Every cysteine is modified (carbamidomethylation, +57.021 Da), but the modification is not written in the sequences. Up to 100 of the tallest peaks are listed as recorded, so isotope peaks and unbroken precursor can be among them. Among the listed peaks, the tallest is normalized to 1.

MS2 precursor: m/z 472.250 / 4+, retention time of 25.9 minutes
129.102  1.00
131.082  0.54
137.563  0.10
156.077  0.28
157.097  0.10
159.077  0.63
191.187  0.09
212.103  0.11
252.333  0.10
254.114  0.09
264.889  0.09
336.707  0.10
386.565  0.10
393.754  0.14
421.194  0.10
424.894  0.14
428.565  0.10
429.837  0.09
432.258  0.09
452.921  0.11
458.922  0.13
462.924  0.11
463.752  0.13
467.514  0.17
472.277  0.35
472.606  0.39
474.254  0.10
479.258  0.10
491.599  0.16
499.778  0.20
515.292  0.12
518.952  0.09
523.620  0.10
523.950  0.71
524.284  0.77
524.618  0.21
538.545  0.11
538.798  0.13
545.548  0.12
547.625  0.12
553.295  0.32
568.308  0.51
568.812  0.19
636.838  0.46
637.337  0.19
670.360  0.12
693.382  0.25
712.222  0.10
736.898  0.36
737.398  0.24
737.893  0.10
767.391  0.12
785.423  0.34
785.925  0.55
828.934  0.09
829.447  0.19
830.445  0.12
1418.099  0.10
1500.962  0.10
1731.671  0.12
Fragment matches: 131.082 -> a2, 159.077 -> b2, 212.103 -> b3-H2O, 424.894 -> y11^3, 491.599 -> y13^3, 499.778 -> y9^2, 523.950 -> y14^3, 524.284 -> y14^3 iso1, 524.618 -> y14^3 iso2, 568.308 -> y10^2, 568.812 -> y10^2 iso1, 636.838 -> y11^2, 637.337 -> y11^2 iso1, 693.382 -> y12^2, 736.898 -> y13^2, 737.398 -> y13^2 iso1, 785.423 -> y14^2, 785.925 -> y14^2 iso1, 828.934 -> y15^2
Interpretation: ASASPSLHHLNRAQPRSG
Estimated confidence: very likely, 90%
Other contenders: -
Modifications: none
Elemental formula: C78H128N30O25
Calculated monoisotopic mass: 1884.9667 Da
Matched intensity: 51%
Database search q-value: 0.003
Organism: Trichoplusia ni

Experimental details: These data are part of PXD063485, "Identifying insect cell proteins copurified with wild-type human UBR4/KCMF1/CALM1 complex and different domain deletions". The sample comes from Trichoplusia ni. Sample conditions: strain: High Five cells; material: purified recombinant human UBR4/KCMF1/CALM1 complex with copurified insect proteins; extract: HisTrap affinity and size-exclusion purification. Proteins were digested with Asp-N. Spectra were acquired by HCD fragmentation; the instrument was Orbitrap Exploris 480.